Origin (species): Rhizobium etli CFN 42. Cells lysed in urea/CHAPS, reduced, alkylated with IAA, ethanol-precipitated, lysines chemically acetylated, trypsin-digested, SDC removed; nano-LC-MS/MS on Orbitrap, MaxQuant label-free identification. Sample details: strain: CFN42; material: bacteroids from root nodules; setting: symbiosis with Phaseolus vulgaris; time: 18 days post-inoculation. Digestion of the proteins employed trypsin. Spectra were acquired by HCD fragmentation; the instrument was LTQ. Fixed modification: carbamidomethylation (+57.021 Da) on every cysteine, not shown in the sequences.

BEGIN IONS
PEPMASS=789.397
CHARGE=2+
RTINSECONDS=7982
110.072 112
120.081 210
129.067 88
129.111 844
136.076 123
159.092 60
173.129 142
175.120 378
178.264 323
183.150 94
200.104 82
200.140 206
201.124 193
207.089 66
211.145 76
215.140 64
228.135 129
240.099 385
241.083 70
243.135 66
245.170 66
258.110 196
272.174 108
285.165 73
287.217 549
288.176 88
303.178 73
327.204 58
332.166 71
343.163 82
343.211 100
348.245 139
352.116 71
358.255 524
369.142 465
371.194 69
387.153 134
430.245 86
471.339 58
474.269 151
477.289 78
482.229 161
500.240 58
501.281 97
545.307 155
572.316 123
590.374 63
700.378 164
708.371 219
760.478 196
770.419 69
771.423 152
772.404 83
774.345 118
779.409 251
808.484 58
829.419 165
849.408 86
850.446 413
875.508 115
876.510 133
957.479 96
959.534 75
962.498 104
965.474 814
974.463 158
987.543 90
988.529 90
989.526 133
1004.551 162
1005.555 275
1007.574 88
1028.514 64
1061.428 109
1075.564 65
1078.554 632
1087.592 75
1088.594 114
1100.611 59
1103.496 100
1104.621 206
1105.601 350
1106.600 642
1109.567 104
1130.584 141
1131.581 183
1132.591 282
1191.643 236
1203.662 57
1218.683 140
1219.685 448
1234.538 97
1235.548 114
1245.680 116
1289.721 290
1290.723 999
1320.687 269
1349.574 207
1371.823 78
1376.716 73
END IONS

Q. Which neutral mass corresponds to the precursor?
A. Applying (m/z − 1.00728) × 2 yields 1576.779 Da.

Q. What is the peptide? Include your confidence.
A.
1. EQELLDAAYAGIER (confident, 99%)

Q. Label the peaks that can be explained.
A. y9 (965.474) | y10 (1078.554) | b3-H2O (369.142) | y8 (850.446) | b2-H2O (240.099) | y1 (175.120) | y12 (1320.687) | y7 (779.409) | y11 (1191.643) | y6 (708.371) | b2 (258.110) | b4-H2O (482.229) | y5 (545.307) | y4 (474.269) | b3 (387.153) | imm. Y (136.076) | b2-NH3 (241.083) | internal QEL (371.194) | b4 (500.240)

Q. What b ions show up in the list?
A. b2, b3 and b4.